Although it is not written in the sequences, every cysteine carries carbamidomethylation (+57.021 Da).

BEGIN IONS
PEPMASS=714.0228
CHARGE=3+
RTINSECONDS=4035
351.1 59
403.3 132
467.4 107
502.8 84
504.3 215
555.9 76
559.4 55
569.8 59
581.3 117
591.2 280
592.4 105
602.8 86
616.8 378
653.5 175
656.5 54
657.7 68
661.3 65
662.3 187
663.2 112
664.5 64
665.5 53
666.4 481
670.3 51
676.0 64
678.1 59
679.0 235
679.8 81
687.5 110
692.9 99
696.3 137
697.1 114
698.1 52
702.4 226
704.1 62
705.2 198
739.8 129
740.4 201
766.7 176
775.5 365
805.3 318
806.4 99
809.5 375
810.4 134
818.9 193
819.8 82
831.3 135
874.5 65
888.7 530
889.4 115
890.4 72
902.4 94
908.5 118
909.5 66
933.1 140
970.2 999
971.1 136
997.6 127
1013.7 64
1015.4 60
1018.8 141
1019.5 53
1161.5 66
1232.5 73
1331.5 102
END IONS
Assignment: NSYDEILTSLAKPGGGADFGK (confident)
Mods: none
Precursor error: -0.9 ppm
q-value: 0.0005
Order taken from the database: P13-D18, F19-G20
Ion assignments: 351.1: y3, 805.3: y9, 403.3: y9^2, 467.4: y10^2, 502.8: y11^2, 559.4: y12^2, 602.8: y13^2, 653.5: y14^2, 766.7: y16^2, 831.3: y17^2, 888.7: y18^2, 970.2: y19^2, 1013.7: y20^2, 997.6: b20^2, 591.2: b5-H2O, 705.2: b6-NH3, 908.5: a8, 592.4: b5-H2O+i, 806.4: y9+i

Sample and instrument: Enzyme used for proteolysis: trypsin. Tandem mass spectra were obtained by CID. Fragments were measured at unit resolution, so match them within 0.5 m/z.